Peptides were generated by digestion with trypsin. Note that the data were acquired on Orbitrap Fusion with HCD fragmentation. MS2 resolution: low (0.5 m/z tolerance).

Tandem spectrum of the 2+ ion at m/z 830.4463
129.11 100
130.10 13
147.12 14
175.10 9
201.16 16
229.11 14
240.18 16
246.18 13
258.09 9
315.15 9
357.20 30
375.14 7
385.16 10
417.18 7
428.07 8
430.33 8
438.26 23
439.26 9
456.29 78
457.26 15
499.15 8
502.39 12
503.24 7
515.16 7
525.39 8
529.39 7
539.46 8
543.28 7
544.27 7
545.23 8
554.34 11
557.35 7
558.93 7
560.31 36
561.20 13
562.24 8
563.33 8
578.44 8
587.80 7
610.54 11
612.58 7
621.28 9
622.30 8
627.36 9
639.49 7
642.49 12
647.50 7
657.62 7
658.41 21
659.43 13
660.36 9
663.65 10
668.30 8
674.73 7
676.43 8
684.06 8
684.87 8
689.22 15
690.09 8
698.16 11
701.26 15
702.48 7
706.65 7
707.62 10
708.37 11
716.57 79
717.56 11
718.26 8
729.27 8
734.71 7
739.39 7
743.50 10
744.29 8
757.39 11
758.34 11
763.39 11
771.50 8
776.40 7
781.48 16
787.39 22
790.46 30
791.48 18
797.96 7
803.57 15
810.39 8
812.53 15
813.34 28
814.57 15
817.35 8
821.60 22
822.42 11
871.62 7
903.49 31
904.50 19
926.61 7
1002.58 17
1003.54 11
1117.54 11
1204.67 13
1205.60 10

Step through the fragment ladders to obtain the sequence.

Precursor m/z = 830.4463, charge = 2+, neutral mass = 1658.878 Da.

The y series is read from the C-terminus and starts from water plus a proton (19.018):
y1 147.12: +128.10 = K/Q
y2 246.18: +99.06 = V
y3 375.14: +128.96 = E
y4 503.24: +128.10 = K/Q
y5 560.31: +57.07 = G
y6 689.22: +128.91 = E
y7 790.46: +101.24 = T
y8 903.49: +113.03 = L/I
y9 1002.58: +99.09 = V
y10 1117.54: +114.96 = D
y11 1204.67: +87.13 = S
Subtract the last y ion from the whole peptide (MH+): 455.22 = residues not identified by this step

Take a proton (1.007) as the start and read the b series from the N-terminus:
b2 229.11: +228.10 = a gap that fits D + L/I, or E + V, or M + P, or N + N (order open)
b3 357.20: +128.09 = K/Q
b4 456.29: +99.09 = V
b6 658.41: +202.12 = a gap that fits A + M, or D + S, or T + T (order open)
b7 757.39: +98.98 = V

The steps fix {228.10}(K/Q)VSDVLTEG(K/Q)EV(K/Q), where a mass stands for residues that they leave open. Read L as L or I.

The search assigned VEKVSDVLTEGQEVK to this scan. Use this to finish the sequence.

228.10 = VE (calculated 228.111)
Its calculated mass is 1658.873 Da, and the precursor gives 1658.878.

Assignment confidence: 99%
Marked peaks: 129.11 -> y1-H2O | 147.12 -> y1 | 201.16 -> a2 | 229.11 -> b2 | 246.18 -> y2 | 357.20 -> b3 | 375.14 -> y3 | 438.26 -> b4-H2O | 456.29 -> b4 | 457.26 -> b4 13C | 503.24 -> y4 | 525.39 -> b5-H2O | 560.31 -> y5 | 561.20 -> y5 13C | 658.41 -> b6 | 689.22 -> y6 | 690.09 -> y6 13C | 716.57 -> y13(2+) | 739.39 -> b7-H2O | 757.39 -> b7 | 790.46 -> y7 | 791.48 -> y7 13C | 821.60 -> parent-H2O(2+) | 903.49 -> y8 | 904.50 -> y8 13C | 1002.58 -> y9 | 1003.54 -> y9 13C | 1117.54 -> y10 | 1204.67 -> y11 | 1205.60 -> y11 13C